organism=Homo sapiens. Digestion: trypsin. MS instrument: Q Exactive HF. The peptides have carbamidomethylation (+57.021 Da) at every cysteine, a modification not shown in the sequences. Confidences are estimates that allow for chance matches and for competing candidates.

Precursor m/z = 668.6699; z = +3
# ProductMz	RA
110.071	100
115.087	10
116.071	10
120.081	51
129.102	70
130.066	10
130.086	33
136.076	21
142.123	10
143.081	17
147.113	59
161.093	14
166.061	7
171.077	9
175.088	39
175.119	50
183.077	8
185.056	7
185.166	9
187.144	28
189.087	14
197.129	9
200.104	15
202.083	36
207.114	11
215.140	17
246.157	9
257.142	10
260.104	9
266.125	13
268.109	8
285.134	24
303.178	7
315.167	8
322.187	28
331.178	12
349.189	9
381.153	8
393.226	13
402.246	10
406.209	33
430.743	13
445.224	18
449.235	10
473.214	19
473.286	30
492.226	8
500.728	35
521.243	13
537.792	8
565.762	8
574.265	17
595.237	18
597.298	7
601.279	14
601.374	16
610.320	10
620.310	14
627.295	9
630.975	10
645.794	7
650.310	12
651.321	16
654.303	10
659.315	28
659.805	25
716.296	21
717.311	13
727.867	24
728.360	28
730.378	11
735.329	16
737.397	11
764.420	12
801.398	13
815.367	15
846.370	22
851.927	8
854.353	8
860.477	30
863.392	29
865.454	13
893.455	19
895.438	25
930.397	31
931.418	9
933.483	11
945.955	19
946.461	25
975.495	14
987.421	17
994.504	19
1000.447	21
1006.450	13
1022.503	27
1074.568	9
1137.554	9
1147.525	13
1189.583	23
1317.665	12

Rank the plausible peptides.
* ITSTFHQDVDGW[Oxidation]KAVQR - 0.90

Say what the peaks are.
110.071 imm(H), 120.081 imm(F), 175.119 y1, 187.144 a2, 197.129 b2-18, 215.140 b2, 303.178 y2, 381.153 int(HQD), 402.246 y3, 430.743 y7^2+, 473.214 int(STFH), 473.286 y4, 537.792 y9^2+, 601.279 b11^2+, 601.374 y5, 630.975 y16^3+, 727.867 y12^2+, 801.398 y13^2+, 851.927 y14^2+, 860.477 y7, 895.438 y15^2+, 945.955 y16^2+, 946.461 y16^2+ iso1, 975.495 y8, 1074.568 y9, 1189.583 y10, 1317.665 y11